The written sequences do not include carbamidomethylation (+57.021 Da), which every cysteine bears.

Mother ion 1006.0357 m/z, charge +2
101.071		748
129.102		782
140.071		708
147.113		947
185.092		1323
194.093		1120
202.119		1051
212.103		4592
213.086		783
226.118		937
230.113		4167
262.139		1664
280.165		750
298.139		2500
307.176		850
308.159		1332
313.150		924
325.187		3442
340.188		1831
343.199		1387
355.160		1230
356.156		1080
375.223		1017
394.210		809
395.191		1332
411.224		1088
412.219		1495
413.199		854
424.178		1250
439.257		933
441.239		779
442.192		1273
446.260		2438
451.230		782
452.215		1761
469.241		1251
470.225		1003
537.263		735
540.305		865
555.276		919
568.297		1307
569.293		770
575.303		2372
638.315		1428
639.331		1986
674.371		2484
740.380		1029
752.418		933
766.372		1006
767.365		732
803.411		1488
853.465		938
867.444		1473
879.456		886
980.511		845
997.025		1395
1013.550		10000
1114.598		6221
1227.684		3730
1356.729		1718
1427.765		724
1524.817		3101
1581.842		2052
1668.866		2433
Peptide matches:
* QTISGPAEITPLEVEALDK (99%)
Formula: C88H147N21O32; Bonds covered: 16 of 18; Protein: Citrate synthase (gltA, A0AAI8ML63); Location: 213-231; Species: Helicobacter cinaedi; Order taken from the database: Q1-T2, P11-L12
Interpreted peaks: a1 (101.071); y1-H2O (129.102); y1 (147.113); a2 (202.119); b2-H2O (212.103); b2-NH3 (213.086); internal-GPA (226.118); b2 (230.113); y2 (262.139); internal-PAE (298.139); internal-SGPA (313.150); b3-H2O (325.187); internal-PLE (340.188); b3 (343.199); internal-GPAE (355.160); y3 (375.223); internal-PAEI (411.224); b4-H2O (412.219); b4-NH3 (413.199); internal-PLEV (439.257); y4 (446.260); b5-H2O (469.241); b5-NH3 (470.225); internal-PLEVE (568.297); y5 (575.303); b7-NH3 (638.315); internal-PLEVEA (639.331); y6 (674.371); b8-H2O (766.372); y7 (803.411); b9-H2O (879.456); b10-H2O (980.511); p-H2O 2+ (997.025); y9 (1013.550); y10 (1114.598); y11 (1227.684); y12 (1356.729); y13 (1427.765); y14 (1524.817); y15 (1581.842); y16 (1668.866)

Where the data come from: The sample under study is from Helicobacter cinaedi CCUG 18818 = ATCC BAA-847. Bacterial cells lysed in SDS/urea, reduced with DTT, alkylated with iodoacetamide, trypsin digested, StageTip desalted; nanoLC on 50 cm C18 column, Q Exactive HF-X DDA top-15 HCD; Mascot and X! Tandem search. Recorded for this sample: strain: ATCC BAA-847. Cleavage enzyme: trypsin.